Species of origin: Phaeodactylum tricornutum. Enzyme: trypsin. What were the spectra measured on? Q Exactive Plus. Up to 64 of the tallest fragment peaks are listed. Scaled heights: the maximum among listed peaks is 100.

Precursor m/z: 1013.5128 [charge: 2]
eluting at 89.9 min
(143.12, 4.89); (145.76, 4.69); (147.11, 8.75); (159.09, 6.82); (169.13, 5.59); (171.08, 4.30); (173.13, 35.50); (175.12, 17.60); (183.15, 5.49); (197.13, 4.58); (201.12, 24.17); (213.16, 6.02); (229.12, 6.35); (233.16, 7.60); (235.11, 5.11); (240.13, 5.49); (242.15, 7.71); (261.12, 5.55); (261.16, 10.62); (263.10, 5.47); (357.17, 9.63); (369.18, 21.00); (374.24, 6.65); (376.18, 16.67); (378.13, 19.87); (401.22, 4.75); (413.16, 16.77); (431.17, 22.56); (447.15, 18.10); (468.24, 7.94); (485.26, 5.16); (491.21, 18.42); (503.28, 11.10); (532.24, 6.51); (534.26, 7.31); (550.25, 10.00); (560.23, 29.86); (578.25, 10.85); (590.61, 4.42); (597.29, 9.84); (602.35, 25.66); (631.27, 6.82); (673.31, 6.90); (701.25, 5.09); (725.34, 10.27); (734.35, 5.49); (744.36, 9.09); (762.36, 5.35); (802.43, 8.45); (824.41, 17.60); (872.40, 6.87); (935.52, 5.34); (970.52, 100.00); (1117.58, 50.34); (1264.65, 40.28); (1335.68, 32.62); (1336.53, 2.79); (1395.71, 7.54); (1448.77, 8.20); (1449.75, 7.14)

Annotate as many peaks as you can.
147.11 is y1, 374.24 is y3, 503.28 is y4, 602.35 is y5, 802.43 is y7, 970.52 is y9, 1117.58 is y10, 1264.65 is y11, 1335.68 is y12, 1448.77 is y13, 201.12 is b2, 431.17 is b4, 578.25 is b5, 762.36 is b7, 485.26 is y4-H2O, 413.16 is b4-H2O, 560.23 is b5-H2O, 673.31 is b6-H2O, 744.36 is b7-H2O, 173.13 is a2, 550.25 is a5, 229.12 is internal ID, 233.16 is internal FL-CO, 235.11 is internal DF-CO, 240.13 is internal PAA, 261.16 is internal FL, 263.10 is internal DF, 357.17 is internal VEQ, 369.18 is internal PAAE, 376.18 is internal DFL, 378.13 is internal DDF, 468.24 is internal PAAEV, 491.21 is internal IDDF, 597.29 is internal PAAEVE

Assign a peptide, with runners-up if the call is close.
SIDDFLAFFPAAEVEQVK, 99%

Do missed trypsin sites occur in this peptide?
Count: 0.

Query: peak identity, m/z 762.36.
You are looking at b7 at m/z 762.36, which corresponds to the first 7 residues (SIDDFLA), charge 1+.

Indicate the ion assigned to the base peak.
The identity of the m/z 970.52 peak is y9: the last 9 residues (PAAEVEQVK), charge 1+.